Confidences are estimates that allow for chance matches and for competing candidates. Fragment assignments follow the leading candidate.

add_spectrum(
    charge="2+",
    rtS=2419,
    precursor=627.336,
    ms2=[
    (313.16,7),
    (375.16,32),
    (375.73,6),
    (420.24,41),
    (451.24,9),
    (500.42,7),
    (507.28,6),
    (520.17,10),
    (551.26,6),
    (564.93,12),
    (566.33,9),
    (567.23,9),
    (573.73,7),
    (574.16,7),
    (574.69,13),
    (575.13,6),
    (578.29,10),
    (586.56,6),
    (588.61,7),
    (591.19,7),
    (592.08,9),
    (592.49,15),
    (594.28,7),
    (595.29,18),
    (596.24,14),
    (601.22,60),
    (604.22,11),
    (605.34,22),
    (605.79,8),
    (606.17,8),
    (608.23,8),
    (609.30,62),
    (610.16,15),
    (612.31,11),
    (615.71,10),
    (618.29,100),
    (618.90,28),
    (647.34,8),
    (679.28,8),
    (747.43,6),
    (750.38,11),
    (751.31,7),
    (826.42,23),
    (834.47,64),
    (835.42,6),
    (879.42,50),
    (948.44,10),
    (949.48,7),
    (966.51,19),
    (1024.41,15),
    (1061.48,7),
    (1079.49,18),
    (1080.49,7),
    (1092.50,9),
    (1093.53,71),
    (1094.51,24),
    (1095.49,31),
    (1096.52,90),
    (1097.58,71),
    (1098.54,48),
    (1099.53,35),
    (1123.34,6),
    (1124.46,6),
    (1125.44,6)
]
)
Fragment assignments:
y(3)+: 375.16
b(1)+: 420.24
b(2)+: 507.28
b(3)+: 578.29
precursor-H2O++: 618.29
b(4)+: 679.28
y(7)+: 747.43
b(5)+: 750.38
y(8)+: 834.47
y(8)+ isotope: 835.42
b(6)+: 879.42
b(7)-H2O+: 948.44
b(7)+: 966.51
b(8)-H2O+: 1061.48
b(8)+: 1079.49
b(8)+ isotope: 1080.49
Best candidate: (tmtpro)-DSATAESLR (0.99)
Elemental formula: C45[13C]7H89N13[15N]2O20
Calculated monoisotopic mass: 1252.6584 Da
Share of listed intensity explained: 31%
Precursor neutral mass: 1252.657 Da
Stretches of unproven order: none

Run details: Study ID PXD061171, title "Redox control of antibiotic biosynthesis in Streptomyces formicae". The sample was prepared from Streptomyces formicae. The sample: material: whole-cell biomass; medium: SFM agar; time: 5 days growth. Protein cleavage by trypsin. Which instrument and fragmentation? Orbitrap Eclipse and CID. Fragment masses are of low resolution, good to about 0.5 m/z.